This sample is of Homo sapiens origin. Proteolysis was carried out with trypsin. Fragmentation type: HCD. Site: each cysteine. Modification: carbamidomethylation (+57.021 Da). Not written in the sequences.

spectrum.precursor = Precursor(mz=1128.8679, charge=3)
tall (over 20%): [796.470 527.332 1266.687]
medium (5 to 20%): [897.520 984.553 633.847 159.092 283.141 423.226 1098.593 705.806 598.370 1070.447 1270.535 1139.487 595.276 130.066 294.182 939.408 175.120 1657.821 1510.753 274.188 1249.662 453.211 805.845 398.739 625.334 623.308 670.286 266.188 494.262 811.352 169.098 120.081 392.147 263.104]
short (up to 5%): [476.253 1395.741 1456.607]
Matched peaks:
175.120 y1
274.188 y2
527.332 y5
598.370 y6
796.470 y8
398.739 y8++
897.520 y9
984.553 y10
1098.593 y11
1266.687 y13
633.847 y13++
1395.741 y14
1510.753 y15
1657.821 y16
494.262 b5
623.308 b6
1139.487 b12
1270.535 b13
1456.607 b14
1249.662 y13-NH3
625.334 y13-NH3++
476.253 b5-H2O
169.098 internal AP
263.104 internal FD
283.141 internal PAN
294.182 internal PPV
392.147 internal FDE
423.226 internal PPVE
595.276 internal PPVEGD
120.081 imm F
159.092 imm W
Assignment: EAPPVEGDSEGAMWTAVFDEPANSTPTAPGVVR
How sure: very high, 99%
Close rivals: nothing close
Chemical formula: C147H222N38O52S; Monoisotopic mass: 3383.5616 Da; Precursor error: +6.0 ppm; Explained intensity: 87%; Cleavages seen: 17 of 32; Organism: Homo sapiens; Observed mass: 3383.582 Da; Residues the ladder does not order: E1-V5, G7-A12, T15-V17, P21-A22, P26-T27, P29-V31